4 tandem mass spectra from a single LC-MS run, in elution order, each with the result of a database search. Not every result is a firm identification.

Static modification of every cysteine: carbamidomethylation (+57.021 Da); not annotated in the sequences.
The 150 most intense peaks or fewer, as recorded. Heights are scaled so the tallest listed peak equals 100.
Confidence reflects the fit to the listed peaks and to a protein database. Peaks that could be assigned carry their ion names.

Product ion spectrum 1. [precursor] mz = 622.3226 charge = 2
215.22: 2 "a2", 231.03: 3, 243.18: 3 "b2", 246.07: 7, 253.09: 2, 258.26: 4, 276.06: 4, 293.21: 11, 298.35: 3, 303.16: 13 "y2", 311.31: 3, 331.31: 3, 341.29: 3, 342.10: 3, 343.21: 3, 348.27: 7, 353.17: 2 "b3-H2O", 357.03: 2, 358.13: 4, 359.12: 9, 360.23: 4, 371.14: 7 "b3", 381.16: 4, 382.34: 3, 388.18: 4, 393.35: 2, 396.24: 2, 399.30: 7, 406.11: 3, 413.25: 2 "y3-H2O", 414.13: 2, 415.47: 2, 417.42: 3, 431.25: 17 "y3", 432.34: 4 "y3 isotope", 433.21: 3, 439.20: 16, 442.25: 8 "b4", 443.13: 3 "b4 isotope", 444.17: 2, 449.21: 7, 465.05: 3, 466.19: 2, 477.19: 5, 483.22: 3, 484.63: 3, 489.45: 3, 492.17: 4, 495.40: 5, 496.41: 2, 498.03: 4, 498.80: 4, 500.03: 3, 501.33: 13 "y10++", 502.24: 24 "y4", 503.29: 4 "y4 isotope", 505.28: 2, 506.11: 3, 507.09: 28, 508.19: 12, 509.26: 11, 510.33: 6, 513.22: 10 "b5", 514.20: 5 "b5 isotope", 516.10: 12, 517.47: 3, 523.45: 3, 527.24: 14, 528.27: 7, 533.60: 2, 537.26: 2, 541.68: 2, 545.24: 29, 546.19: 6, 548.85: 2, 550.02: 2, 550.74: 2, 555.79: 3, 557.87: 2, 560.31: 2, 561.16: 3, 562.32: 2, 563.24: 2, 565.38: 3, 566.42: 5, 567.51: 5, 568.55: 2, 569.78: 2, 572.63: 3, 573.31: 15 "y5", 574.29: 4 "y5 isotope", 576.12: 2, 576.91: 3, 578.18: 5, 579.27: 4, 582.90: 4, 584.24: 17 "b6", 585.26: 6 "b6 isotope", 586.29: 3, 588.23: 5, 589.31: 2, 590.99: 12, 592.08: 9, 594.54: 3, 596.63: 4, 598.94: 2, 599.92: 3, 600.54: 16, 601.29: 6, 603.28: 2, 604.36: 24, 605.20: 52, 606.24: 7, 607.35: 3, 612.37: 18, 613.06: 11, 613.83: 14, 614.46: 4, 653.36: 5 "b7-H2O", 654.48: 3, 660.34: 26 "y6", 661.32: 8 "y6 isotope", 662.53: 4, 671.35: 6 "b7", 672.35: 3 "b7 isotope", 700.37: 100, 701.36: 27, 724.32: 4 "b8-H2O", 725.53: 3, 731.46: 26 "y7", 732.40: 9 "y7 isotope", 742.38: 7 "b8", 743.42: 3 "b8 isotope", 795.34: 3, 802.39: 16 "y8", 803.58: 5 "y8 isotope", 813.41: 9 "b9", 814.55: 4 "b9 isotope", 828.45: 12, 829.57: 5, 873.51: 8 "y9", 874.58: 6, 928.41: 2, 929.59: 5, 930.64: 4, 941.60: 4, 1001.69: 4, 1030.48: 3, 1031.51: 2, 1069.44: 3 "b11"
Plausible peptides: {"LEQAAASAAQQR": "99%"}
Intensity explained: 29%
Cleavage: one end was not made by the enzyme
Residues whose order the peaks leave open: L1-E2

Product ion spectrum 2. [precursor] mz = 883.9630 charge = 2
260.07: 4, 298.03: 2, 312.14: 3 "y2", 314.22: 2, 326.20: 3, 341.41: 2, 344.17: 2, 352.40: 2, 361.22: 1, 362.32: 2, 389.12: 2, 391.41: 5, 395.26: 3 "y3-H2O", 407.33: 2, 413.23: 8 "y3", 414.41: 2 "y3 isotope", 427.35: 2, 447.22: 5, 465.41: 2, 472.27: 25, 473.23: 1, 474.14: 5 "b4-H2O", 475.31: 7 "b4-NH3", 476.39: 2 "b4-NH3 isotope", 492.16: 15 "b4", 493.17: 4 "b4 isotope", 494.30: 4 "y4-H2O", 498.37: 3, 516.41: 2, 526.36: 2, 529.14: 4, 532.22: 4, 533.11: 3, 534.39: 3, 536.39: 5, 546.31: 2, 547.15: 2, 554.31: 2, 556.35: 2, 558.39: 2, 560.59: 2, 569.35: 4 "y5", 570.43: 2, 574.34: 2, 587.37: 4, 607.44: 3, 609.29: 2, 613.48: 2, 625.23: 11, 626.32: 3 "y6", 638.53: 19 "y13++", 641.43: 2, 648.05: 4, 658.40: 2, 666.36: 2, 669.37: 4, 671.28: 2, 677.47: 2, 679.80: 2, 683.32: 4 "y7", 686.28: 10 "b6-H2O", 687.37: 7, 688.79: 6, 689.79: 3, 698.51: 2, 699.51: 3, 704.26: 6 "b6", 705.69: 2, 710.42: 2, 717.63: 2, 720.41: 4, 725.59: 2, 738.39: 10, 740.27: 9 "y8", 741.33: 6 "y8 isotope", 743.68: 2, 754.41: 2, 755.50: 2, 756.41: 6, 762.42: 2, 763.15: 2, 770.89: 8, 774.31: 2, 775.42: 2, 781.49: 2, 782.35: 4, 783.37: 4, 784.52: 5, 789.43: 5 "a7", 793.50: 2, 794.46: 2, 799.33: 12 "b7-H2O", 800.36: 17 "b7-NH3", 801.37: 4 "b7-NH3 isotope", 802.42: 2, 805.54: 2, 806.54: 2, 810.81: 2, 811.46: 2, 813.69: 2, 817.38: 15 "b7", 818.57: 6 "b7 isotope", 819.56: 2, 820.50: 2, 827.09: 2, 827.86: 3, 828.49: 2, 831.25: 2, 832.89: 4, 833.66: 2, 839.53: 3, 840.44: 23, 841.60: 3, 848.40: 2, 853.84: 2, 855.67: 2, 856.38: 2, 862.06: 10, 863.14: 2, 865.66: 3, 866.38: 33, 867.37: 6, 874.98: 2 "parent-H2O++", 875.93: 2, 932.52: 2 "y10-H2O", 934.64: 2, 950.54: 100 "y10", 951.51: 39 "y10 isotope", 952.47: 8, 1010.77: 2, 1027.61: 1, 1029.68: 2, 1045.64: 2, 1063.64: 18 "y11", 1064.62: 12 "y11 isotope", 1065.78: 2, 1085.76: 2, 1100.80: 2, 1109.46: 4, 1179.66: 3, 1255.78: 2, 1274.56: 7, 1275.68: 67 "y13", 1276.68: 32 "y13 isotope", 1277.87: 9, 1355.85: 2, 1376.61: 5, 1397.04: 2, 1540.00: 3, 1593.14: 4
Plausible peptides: {"LNYTPDIPIGGGGVTHR": "99%"}
Intensity explained: 52%
Cleavage: one end was not made by the enzyme
Residues whose order the peaks leave open: L1-T4, P5-D6, P8-I9, G13-V14, H16-R17

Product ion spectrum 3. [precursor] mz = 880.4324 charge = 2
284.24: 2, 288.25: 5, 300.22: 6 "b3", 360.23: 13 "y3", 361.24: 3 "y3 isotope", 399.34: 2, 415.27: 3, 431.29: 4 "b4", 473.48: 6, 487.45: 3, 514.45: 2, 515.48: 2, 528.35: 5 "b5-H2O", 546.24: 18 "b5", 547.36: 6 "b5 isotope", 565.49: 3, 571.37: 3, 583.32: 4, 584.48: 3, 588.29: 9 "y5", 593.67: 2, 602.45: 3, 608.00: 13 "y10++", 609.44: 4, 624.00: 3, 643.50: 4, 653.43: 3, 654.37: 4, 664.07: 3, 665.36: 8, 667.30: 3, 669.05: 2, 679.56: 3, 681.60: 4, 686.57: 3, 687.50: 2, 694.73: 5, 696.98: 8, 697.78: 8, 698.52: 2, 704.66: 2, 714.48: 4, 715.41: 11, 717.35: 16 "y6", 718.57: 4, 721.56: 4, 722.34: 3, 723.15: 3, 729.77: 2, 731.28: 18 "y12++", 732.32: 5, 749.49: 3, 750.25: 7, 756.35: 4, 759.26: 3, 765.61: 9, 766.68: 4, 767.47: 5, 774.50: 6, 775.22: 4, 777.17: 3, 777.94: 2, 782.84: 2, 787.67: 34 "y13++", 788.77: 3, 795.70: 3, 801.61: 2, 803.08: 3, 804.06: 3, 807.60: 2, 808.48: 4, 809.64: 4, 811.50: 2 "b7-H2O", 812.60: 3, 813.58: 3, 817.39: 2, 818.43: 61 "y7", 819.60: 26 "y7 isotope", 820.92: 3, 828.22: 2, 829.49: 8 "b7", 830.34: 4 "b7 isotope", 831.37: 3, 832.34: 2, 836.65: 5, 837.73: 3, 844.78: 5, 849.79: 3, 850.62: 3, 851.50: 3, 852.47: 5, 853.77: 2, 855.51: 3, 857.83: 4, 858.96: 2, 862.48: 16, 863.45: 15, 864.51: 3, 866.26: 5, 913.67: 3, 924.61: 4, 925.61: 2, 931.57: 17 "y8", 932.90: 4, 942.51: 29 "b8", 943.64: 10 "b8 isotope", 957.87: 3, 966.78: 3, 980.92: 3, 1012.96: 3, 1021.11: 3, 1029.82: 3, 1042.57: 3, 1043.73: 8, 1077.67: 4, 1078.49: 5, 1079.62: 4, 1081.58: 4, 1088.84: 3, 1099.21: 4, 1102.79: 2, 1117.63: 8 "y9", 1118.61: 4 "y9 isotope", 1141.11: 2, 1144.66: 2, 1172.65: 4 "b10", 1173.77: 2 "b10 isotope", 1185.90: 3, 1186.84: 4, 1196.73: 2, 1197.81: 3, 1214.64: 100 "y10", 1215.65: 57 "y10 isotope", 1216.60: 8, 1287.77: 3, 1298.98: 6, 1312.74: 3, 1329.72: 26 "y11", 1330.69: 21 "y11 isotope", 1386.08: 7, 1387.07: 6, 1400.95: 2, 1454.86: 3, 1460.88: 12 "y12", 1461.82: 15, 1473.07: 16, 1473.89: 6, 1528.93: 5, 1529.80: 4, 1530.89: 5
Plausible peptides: {"SVIMDPWITEDLQGR": "99%"}
Intensity explained: 52%
Residues whose order the peaks leave open: S1-V2, D11-L12, Q13-R15

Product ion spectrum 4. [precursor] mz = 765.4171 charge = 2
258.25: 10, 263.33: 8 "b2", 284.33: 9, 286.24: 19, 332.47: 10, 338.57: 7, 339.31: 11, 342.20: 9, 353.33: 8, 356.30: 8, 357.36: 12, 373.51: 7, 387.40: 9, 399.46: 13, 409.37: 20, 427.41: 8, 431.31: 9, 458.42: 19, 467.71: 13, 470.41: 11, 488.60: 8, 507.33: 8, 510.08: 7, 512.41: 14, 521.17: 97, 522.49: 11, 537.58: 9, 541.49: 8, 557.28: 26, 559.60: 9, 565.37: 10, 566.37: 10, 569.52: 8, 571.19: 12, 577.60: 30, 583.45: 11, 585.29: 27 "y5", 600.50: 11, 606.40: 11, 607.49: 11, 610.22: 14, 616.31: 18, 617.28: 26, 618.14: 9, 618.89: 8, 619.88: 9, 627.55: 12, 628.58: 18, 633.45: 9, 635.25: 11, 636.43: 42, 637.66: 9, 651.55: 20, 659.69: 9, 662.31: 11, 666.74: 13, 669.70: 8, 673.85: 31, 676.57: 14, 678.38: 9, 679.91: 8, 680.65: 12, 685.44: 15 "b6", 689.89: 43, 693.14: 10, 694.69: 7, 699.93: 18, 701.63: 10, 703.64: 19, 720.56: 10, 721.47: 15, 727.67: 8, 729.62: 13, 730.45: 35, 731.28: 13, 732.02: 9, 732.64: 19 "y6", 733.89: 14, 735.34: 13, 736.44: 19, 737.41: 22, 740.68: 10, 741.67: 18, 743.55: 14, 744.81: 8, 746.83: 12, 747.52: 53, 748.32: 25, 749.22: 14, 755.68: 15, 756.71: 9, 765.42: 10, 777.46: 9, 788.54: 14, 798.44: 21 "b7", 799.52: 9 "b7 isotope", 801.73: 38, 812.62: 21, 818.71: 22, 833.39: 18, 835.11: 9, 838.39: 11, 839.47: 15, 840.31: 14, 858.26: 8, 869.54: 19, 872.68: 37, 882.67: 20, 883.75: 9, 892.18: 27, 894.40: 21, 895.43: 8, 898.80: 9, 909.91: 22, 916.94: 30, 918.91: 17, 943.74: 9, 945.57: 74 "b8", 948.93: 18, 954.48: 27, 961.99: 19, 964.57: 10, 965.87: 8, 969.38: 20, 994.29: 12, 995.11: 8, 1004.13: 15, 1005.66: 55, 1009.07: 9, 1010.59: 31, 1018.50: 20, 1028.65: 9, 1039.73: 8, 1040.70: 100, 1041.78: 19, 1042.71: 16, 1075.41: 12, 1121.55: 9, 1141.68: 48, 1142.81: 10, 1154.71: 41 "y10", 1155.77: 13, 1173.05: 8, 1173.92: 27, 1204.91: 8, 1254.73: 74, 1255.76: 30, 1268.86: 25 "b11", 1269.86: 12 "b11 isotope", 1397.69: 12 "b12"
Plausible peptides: {"YVLPPDIFPILEN": "75%"}

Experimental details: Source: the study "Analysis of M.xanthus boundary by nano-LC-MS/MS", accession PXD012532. Organism: Myxococcus xanthus DK 1622. Proteomics of Myxococcus xanthus colony boundaries formed between wild-type DK1622 and the incompatible immunity mutant ΔMXAN_0049 on agar plates. Cells from the boundary zone are compared with cells from non-boundary interaction zones (DK1622 against DK1622 and ΔMXAN_0049 against ΔMXAN_0049), with three biological replicates each. Sample details: strain: DK1622; material: colony cells from interaction zone; medium: CTT agar (1.5%); pairing: wild type with wild type (non-boundary); genotype: wild type. Cleaved with trypsin. Acquired on LTQ Orbitrap Velos with CID. Low-resolution MS/MS; allow 0.5 m/z on fragment masses.